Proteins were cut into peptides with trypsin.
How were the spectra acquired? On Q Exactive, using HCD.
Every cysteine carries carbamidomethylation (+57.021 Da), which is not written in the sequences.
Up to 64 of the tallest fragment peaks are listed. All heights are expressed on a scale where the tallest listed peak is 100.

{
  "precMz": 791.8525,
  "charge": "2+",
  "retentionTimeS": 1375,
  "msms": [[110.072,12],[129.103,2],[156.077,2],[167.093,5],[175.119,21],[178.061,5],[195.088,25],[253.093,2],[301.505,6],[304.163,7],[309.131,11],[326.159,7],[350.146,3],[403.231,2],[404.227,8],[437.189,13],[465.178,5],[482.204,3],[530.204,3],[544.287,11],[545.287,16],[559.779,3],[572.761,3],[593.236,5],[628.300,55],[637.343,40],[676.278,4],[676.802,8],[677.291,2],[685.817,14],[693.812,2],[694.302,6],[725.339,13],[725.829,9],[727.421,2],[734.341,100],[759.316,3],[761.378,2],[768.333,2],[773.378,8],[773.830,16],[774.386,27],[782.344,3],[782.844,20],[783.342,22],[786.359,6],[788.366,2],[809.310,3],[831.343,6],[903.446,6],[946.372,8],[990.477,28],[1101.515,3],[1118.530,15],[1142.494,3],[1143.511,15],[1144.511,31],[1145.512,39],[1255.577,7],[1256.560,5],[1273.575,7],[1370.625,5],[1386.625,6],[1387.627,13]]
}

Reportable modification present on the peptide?
Negative.

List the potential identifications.
DPDHQSEHPHVER
Assignment confidence: confident, 99%

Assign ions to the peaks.
110.072 Imm-H, 175.119 y1, 253.093 int(DH), 304.163 y2, 350.146 int(PDH), 403.231 y3, 465.178 b4, 482.204 int(HQSE), 559.779 y9^2, 593.236 b5, 628.300 y10^2, 637.343 y5, 676.802 y11-H2O^2, 677.291 y11-NH3^2, 685.817 y11^2, 725.339 y12-H2O^2, 725.829 y12-NH3^2, 734.341 y12^2, 782.844 precursor-H2O^2, 783.342 precursor-NH3^2, 809.310 b7, 903.446 y7, 946.372 b8, 990.477 y8, 1101.515 y9-NH3, 1118.530 y9, 1255.577 y10, 1370.625 y11

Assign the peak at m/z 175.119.
The m/z 175.119 peak is y1, meaning the last residue (R), charge 1+.

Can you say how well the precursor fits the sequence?
Since the calculated m/z is 791.8533, the error works out to -1.0 ppm.

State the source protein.
S-phase cyclin A associated protein in the ER (SCAPER, A0A8V0ZZ43, Gallus gallus), residues 372 to 384.

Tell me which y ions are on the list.
y1, y2, y3, y5, y7, y8, y9, y10, y11 and y12.